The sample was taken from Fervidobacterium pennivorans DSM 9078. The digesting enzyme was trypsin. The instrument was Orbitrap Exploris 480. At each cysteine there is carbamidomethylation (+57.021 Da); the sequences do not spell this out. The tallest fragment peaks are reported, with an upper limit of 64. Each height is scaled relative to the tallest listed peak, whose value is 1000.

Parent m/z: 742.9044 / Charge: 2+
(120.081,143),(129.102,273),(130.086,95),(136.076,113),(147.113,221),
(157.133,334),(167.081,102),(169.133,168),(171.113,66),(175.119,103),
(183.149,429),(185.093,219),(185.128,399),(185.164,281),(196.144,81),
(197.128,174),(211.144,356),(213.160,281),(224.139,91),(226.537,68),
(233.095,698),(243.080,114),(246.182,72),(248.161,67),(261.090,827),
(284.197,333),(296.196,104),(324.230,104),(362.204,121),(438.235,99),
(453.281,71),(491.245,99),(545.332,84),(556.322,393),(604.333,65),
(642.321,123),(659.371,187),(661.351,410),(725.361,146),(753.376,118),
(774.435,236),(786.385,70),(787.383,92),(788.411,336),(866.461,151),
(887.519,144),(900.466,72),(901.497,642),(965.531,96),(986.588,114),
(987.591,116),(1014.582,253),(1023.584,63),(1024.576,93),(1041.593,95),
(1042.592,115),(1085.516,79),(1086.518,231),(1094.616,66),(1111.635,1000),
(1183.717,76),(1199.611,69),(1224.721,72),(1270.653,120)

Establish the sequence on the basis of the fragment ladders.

Charge 2+ and m/z 742.9044 put the neutral mass of the precursor at 1483.794 Da.

y series, reading in from the C-terminus, initial value water plus a proton (19.018):
y1 147.113: +128.095 = K
y2 246.182: +99.069 = V
y? 545.332: +299.150 = a gap consistent with L/I + W
y? 659.371: +114.039 = N
y? 788.411: +129.040 = E
y? 901.497: +113.086 = L/I
y? 1014.582: +113.085 = L/I
y? 1111.635: +97.053 = P
y? 1224.721: +113.086 = L/I
The last y ion falls 260.08 short of MH+, which corresponds to a gap consistent with E + M

Reading, N- to C-terminus: {260.08}LPLLEN{299.150}VK (unresolved stretches are given as masses). Mass does not tell L from I, so L stands for either.

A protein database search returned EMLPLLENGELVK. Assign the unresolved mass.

EM accounts for the 260.08 gap (calc. 260.083).
GEL accounts for the 299.150 gap (calc. 299.148).
Its calculated mass is 1483.796 Da, and the precursor gives 1483.794.

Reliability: near certain
Peaks accounted for: 147.11 -> y1; 246.18 -> y2; 545.33 -> y5; 659.37 -> y6; 788.41 -> y7; 901.50 -> y8; 1014.58 -> y9; 1111.64 -> y10; 556.32 -> y10++; 1224.72 -> y11; 261.09 -> b2; 129.10 -> y1-H2O; 130.09 -> y1-NH3; 1094.62 -> y10-NH3; 243.08 -> b2-H2O; 233.10 -> a2; 183.15 -> int. LP-CO; 185.16 -> int. LV-CO; 211.14 -> int. LP; 213.16 -> int. LV; 324.23 -> int. LPL
Likely co-fragmented peptide: ALVLDKVSNTPVVLLGIENTK (3+), giving 185.13 -> b2; 248.16 -> y2; 284.20 -> b3; 362.20 -> y3; 491.25 -> y4; 604.33 -> y5; 661.35 -> y6; 774.44 -> y7; 887.52 -> y8; 986.59 -> y9; 1041.59 -> b10